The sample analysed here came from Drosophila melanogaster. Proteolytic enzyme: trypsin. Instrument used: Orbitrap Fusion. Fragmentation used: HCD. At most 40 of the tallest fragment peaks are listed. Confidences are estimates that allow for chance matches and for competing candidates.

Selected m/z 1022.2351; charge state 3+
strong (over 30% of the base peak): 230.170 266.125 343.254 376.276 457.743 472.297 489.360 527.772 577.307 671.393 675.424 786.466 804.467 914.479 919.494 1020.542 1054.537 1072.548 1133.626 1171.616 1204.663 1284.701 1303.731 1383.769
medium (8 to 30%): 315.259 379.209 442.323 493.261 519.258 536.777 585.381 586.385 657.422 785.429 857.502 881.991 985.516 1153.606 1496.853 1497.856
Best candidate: [TMT6plex]-IVNDNEASVLVIHQVALTDEGEIK[TMT6plex]
Est. probability: 0.99
Runners-up: nothing close
Mods: a TMT 6/10/11-plex tag on the N-terminus and a TMT 6/10/11-plex tag on K24; Precursor error: -0.8 ppm; Intensity explained: 75%; Cleavages seen: 20 of 23; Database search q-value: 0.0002; From protein: Myomesin and myosin binding protein (MnM, Q9VZT8); Residues: 186-209; Neutral mass: 3063.683 Da; Order taken from the database: N3-D4, H13-Q14, G21-E22
Fragment matches:
* 230.170 = cleaved tag
* 266.125 = int. HQ
* 315.259 = a1
* 343.254 = b1
* 376.276 = y1
* 379.209 = int. IHQ
* 442.323 = b2
* 489.360 = y2
* 671.393 = b4
* 675.424 = y4
* 785.429 = b5
* 804.467 = y5
* 881.991 = y14-H2O^2+
* 914.479 = b6
* 919.494 = y6
* 985.516 = b7
* 1020.542 = y7
* 1054.537 = b8-H2O
* 1072.548 = b8
* 1133.626 = y8
* 1153.606 = b9-H2O
* 1171.616 = b9
* 1204.663 = y9
* 1284.701 = b10
* 1303.731 = y10
* 1383.769 = b11
* 1496.853 = b12
* 1497.856 = b12 13C